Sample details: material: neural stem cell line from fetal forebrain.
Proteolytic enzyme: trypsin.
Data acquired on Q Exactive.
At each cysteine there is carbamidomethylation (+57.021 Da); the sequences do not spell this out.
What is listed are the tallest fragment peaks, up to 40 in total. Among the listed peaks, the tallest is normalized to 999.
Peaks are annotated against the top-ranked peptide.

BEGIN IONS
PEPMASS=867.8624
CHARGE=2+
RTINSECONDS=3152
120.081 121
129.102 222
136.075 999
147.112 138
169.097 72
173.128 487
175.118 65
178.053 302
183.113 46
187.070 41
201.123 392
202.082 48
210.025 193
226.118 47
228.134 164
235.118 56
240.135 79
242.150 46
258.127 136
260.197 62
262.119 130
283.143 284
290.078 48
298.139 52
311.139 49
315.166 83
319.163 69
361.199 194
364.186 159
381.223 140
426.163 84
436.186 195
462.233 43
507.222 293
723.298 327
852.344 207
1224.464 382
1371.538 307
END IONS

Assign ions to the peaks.
y1 +K at 147.112, y3 +CE at 436.186, y4 +A at 507.222, y6 +SE at 723.298, y7 +E at 852.344, y10 +DEQ at 1224.464, y11 +F at 1371.538, b2 +SL at 201.123, b3 +Y at 364.186, y1-H2O at 129.102, b2-H2O at 183.113, a2 at 173.128, internal YF-CO at 283.143, internal CE at 290.078, internal YF at 311.139, internal YFD at 426.163, F immonium at 120.081, Y immonium at 136.075

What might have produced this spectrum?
{"SLYFDEQESEACEK": "99%"}

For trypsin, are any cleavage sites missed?
No, none.

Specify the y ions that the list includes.
y1, y3, y4, y6, y7, y10 and y11.

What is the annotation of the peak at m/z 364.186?
The m/z 364.186 peak is b3, meaning the first 3 residues (SLY), charge 1+.